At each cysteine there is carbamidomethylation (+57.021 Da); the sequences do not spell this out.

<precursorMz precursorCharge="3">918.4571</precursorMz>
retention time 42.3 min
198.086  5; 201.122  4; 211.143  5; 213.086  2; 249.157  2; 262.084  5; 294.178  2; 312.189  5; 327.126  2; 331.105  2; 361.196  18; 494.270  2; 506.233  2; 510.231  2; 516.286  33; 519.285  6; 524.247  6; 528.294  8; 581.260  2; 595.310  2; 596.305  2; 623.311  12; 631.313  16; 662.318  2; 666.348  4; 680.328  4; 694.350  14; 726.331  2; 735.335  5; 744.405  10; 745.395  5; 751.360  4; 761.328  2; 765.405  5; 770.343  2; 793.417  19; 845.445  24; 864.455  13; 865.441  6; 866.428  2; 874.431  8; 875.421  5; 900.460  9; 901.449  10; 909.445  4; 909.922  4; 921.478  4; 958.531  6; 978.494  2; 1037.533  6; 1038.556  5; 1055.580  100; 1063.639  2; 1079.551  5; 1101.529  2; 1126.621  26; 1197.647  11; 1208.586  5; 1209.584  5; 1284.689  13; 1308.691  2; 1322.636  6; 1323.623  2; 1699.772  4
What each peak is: {"y5": 516.286, "y6 +D": 631.313, "y7 +L": 744.405, "y8 +T": 845.445, "y9 +L": 958.531, "y10 +P": 1055.580, "y10++": 528.294, "y11 +A": 1126.621, "y12 +A": 1197.647, "y13 +S": 1284.689, "b5": 524.247, "b6 +V": 623.311, "b7 +A": 694.350, "b8 +V": 793.417, "b9 +A": 864.455, "b10 +G": 921.478, "b11 +G": 978.494, "b12 +T": 1079.551, "b13 +E": 1208.586, "b14 +N": 1322.636, "b15++ +M[Oxidation]": 735.335, "y10-NH3": 1038.556, "y10-H2O++": 519.285, "b5-H2O": 506.233, "b15-H2O++": 726.331, "b16-NH3++": 770.343, "int PL": 211.143, "int NM[Oxidation]": 262.084, "int PLT-H2O": 294.178, "int PLT": 312.189, "b13 M+1": 1209.584}
Assignment: LGESHVAVAGGTENM[Oxidation]SAAPLTLDGNVAR - very high, 99%
PTMs: oxidation on M15; Calculated mass: 2752.3450 Da; Precursor error: +1.6 ppm; Matched intensity: 73%; Bond coverage: 19 of 27; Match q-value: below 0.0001; Protein's organism: Phaeodactylum tricornutum; Neutral mass: 2752.349 Da

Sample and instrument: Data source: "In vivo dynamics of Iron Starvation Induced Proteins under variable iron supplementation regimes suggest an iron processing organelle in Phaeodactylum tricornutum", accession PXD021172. Sample from Phaeodactylum tricornutum. Recorded for this sample: material: cells. Cleavage enzyme: trypsin. What were the spectra measured on? Q Exactive Plus.